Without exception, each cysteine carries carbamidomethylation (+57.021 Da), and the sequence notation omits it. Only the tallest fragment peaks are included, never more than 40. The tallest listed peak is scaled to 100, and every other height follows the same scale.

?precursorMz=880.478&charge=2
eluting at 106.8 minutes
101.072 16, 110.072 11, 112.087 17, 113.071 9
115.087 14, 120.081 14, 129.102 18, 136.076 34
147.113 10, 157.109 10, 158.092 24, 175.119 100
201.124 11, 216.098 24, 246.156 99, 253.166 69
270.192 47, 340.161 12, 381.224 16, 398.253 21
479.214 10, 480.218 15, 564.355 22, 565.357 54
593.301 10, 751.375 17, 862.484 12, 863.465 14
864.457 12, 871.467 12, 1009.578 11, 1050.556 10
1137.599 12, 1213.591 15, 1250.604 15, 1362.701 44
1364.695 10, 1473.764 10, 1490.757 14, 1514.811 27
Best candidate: LRQPGASSVIYGGVEAR - 99%
Modified residues: none | Chemical formula: C76H126N24O24 | Monoisotopic mass: 1758.9377 Da | Intensity explained: 66% | Backbone bonds with an ion: 8 of 16 | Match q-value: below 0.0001 | Source protein: Formate-dependent phosphoribosylglycinamide formyltransferase (purT, Q7WEY0) | Neutral mass: 1758.941 Da
Annotation:
- immonium Q, 101.072
- immonium R-NH3, 112.087
- immonium Y, 136.076
- y1-H2O, 157.109
- y1-NH3, 158.092
- y1, 175.119
- internal GAS, 216.098
- y2, 246.156
- b2-NH3, 253.166
- b2, 270.192
- b3-NH3, 381.224
- b3, 398.253
- y7, 751.375
- y8, 864.457
- prec-H2O++, 871.467
- b10, 1009.578
- y10, 1050.556
- y11, 1137.599
- y14, 1362.701
- y15, 1490.757

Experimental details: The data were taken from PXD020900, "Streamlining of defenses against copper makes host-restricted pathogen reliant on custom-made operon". The sample material stems from Bordetella bronchiseptica. Sample details: material: cells; medium: Stainer-Scholte medium. The proteins had been digested by trypsin. MS used: Q Exactive.